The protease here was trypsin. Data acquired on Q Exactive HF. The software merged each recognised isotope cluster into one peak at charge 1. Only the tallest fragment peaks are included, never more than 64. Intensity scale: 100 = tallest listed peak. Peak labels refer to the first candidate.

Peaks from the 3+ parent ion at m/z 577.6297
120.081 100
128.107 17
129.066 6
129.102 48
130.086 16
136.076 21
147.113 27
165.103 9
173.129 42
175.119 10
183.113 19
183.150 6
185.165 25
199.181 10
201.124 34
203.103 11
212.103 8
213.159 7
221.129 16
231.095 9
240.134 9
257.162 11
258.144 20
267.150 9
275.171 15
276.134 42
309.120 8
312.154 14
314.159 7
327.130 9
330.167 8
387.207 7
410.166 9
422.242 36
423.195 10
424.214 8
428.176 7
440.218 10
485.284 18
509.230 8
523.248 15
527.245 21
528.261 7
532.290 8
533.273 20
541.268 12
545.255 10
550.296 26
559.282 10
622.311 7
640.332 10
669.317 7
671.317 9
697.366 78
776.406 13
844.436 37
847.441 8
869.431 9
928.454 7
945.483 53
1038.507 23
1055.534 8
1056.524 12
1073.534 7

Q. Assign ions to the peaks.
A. y1 = 147.11, y2 = 275.17, y3 = 422.24, y4 = 550.30, y5 = 697.37, y6 = 844.44, y7 = 945.48, y8 = 1073.53, b2 = 201.12, b3 = 330.17, b6 = 545.26, y1-H2O = 129.10, y1-NH3 = 130.09, y2-H2O = 257.16, y2-NH3 = 258.14, y4-H2O = 532.29, y4-NH3 = 533.27, y7-NH3 = 928.45, y8-H2O = 1055.53, y8-NH3 = 1056.52, y8-H2O++ = 528.26, b2-H2O = 183.11, b3-H2O = 312.15, b5-H2O = 440.22, b6-H2O = 527.25, b7-H2O = 640.33, b9-H2O = 869.43, a2 = 173.13, internal AG = 129.07, internal TE-CO = 203.10, internal TE = 231.10, internal FQ = 276.13, Imm-F = 120.08

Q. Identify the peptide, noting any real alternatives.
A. VTEAGSLQTFFQFQK
Conf.: high

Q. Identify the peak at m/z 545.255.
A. The peak at m/z 545.255 is the ion b6, which here means the first 6 residues (VTEAGS), charge 1+.